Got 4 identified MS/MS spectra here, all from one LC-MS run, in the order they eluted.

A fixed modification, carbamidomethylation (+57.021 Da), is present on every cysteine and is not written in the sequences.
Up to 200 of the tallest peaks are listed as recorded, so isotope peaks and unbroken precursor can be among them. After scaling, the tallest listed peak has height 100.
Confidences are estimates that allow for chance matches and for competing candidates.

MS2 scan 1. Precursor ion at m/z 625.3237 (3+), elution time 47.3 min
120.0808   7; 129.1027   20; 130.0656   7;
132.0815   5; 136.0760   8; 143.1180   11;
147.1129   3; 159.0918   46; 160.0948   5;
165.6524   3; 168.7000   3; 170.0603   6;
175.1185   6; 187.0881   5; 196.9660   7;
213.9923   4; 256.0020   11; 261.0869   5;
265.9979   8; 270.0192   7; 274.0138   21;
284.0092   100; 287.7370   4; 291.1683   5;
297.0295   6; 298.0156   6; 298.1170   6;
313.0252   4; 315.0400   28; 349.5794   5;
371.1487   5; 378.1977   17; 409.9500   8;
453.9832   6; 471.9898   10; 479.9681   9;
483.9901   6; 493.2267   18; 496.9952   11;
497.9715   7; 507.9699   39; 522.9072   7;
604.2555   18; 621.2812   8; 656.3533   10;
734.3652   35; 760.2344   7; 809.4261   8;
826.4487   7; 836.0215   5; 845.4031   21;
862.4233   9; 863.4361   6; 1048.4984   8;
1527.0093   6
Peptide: [+42.0106]-KKNWNIWQIQDSSGK
Chance of being right: 98%
Other possibilities: n/a
Molecular formula: C84H128N24O25; Error: +0.5 ppm; Intensity explained: 37%; Bonds covered: 8 of 14
Marked peaks:
y1-H2O 129.1027
a1 143.1180
y1 147.1129
imm W 159.0918
imm W iso1 160.0948
y3 291.1683
y4 378.1977
y5 493.2267
y6-NH3 604.2555
y6 621.2812
y7 734.3652
b6-NH3 809.4261
b6 826.4487
y8-NH3 845.4031
y8 862.4233
y9 1048.4984

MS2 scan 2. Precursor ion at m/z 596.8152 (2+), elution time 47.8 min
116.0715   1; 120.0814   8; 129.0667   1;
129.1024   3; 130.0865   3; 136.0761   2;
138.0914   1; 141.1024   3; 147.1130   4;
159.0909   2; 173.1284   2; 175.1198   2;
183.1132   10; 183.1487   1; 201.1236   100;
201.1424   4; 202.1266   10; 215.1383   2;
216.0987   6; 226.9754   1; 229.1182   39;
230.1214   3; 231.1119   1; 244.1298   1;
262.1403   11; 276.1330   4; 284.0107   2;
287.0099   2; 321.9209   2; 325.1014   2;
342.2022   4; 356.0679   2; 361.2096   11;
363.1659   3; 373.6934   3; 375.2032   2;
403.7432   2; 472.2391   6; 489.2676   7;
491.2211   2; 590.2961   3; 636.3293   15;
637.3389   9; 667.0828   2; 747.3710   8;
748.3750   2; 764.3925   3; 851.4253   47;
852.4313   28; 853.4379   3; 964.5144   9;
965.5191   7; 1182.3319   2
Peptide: DLISQFQVDK
Chance of being right: 99%
Other possibilities: n/a
Molecular formula: C53H85N13O18; Error: +1.9 ppm; Intensity explained: 86%; Bonds covered: 8 of 9
Marked peaks:
imm F 120.0814
y1-H2O 129.1024
y1-NH3 130.0865
y1 147.1130
a2 201.1236
a2 iso1 202.1266
int SQ 216.0987
b2 229.1182
b2 iso1 230.1214
y2-H2O 244.1298
y2 262.1403
int QF 276.1330
b3 342.2022
y3 361.2096
int SQF 363.1659
y6-H2O²⁺ 373.6934
int FQV 375.2032
y4-NH3 472.2391
y4 489.2676
int SQFQ 491.2211
y5 636.3293
y6-NH3 747.3710
y6-NH3 iso1 748.3750
y6 764.3925
y7 851.4253
y7 iso1 852.4313
y7 iso2 853.4379
y8 964.5144
y8 iso1 965.5191

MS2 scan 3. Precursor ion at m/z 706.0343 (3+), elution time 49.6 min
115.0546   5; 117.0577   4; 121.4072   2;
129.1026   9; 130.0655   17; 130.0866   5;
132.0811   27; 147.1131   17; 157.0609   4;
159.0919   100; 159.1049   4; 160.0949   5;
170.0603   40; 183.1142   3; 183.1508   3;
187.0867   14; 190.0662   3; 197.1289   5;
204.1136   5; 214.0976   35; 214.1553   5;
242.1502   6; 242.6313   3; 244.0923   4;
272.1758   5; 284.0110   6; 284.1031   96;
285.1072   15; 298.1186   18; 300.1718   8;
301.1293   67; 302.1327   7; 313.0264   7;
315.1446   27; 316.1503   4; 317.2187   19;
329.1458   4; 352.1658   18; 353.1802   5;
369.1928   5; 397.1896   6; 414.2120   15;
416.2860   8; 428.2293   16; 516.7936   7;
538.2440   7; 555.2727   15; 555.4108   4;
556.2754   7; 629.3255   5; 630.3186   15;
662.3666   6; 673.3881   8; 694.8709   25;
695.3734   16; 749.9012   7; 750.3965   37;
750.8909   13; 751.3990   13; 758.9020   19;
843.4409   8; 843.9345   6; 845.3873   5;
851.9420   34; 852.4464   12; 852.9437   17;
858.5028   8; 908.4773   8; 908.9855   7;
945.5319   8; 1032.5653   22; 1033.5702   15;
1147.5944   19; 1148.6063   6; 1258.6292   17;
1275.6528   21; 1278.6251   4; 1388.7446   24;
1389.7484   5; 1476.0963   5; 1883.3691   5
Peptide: WNIWQIQDSSGKEQVGIK
Chance of being right: 99%
Other possibilities: n/a
Molecular formula: C95H146N26O29; Error: +2.9 ppm; Intensity explained: 69%; Bonds covered: 13 of 17
Marked peaks:
y1-H2O 129.1026
y1-NH3 130.0866
y1 147.1131
imm W 159.0919
imm W iso1 160.0949
int QI-CO 214.1553
int QI 242.1502
int QD 244.0923
int IW-CO 272.1758
b2-NH3 284.1031
b2-NH3 iso1 285.1072
int IW 300.1718
b2 301.1293
b2 iso1 302.1327
int WQ 315.1446
int WQ iso1 316.1503
y3 317.2187
b3-NH3 397.1896
b3 414.2120
y4 416.2860
int IWQ 428.2293
y10²⁺ 516.7936
y12-H2O²⁺ 629.3255
y6 673.3881
y13²⁺ 694.8709
y13²⁺ iso1 695.3734
y14-H2O²⁺ 749.9012
y14-NH3²⁺ 750.3965
y14²⁺ 758.9020
y15²⁺ 851.9420
y15²⁺ iso1 852.4464
y15²⁺ iso2 852.9437
y8 858.5028
y16²⁺ 908.4773
y16²⁺ iso1 908.9855
y9 945.5319
y10 1032.5653
y10 iso1 1033.5702
y11 1147.5944
y11 iso1 1148.6063
y12-NH3 1258.6292
y12 1275.6528
y13 1388.7446
y13 iso1 1389.7484

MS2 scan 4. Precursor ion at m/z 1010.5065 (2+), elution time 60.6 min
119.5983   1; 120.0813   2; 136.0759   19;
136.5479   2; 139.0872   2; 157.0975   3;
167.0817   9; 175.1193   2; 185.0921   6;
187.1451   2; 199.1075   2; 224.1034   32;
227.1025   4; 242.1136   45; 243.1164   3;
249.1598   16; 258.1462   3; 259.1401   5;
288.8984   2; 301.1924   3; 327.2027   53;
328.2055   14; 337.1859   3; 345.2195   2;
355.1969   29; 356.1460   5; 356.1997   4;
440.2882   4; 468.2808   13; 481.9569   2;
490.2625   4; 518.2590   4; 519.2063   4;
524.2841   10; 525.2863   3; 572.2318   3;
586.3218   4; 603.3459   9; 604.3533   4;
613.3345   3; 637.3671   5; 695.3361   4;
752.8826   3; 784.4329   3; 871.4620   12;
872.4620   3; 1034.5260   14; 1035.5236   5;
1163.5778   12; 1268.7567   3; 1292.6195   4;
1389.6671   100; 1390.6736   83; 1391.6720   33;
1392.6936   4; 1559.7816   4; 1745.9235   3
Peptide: LYPSGLPEEYSFLTTFR
Chance of being right: 99%
Other possibilities: n/a
Molecular formula: C96H138N20O28; Error: -0.2 ppm; Intensity explained: 79%; Bonds covered: 11 of 16
Marked peaks:
imm F 120.0813
imm Y 136.0759
int PS-CO 157.0975
int PS-H2O 167.0817
y1 175.1193
int PS 185.0921
int PE-CO 199.1075
int PSG-H2O 224.1034
int PE 227.1025
int PSG 242.1136
int PSG iso1 243.1164
a2 249.1598
int SGL 258.1462
b2-H2O 259.1401
int PSGL 355.1969
int PEE 356.1460
int PSGL iso1 356.1997
a5 490.2625
b5 518.2590
int PEEY 519.2063
y4 524.2841
y4 iso1 525.2863
b6-H2O 613.3345
y5 637.3671
y11²⁺ 695.3361
y6 784.4329
y7 871.4620
y7 iso1 872.4620
y8 1034.5260
y8 iso1 1035.5236
y9 1163.5778
y10 1292.6195
y11 1389.6671
y11 iso1 1390.6736
y11 iso2 1391.6720
y13 1559.7816

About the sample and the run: Sample origin: Homo sapiens. Fragmentation method: HCD.